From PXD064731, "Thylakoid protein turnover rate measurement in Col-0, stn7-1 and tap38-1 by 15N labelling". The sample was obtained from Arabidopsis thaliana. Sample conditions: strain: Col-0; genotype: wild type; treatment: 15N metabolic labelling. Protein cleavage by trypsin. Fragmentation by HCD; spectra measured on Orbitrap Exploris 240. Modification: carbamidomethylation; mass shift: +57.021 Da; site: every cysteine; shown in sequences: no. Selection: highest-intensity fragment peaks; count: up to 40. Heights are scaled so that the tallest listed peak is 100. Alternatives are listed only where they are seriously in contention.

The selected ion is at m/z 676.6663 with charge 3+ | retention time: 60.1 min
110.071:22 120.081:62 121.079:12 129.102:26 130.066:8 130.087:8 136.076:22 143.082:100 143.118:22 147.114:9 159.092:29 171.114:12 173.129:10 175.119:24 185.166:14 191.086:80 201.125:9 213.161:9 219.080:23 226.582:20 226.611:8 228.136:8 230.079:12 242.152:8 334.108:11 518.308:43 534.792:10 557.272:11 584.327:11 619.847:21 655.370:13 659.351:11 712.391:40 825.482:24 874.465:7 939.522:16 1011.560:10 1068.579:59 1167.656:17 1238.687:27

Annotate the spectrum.
110.07 = imm. H, 120.08 = imm. F, 143.12 = internal-GI-CO, 159.09 = imm. W, 171.11 = internal-GI, 175.12 = y1, 191.09 = a2, 219.08 = b2, 228.14 = internal-AVG, 230.08 = internal-DN, 242.15 = internal-GIA, 334.11 = b3, 518.31 = y4, 534.79 = y9 2+, 584.33 = y10 2+, 619.85 = y11 2+, 655.37 = y5, 712.39 = y6, 825.48 = y7, 1011.56 = y8, 1068.58 = y9, 1167.66 = y10, 1238.69 = y11

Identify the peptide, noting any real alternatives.
SMDNGDGIAVGWLGHPVFR
Conf.: 99%

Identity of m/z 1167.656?
What appears at m/z 1167.656 is y10, namely the last 10 residues (VGWLGHPVFR), charge 1+.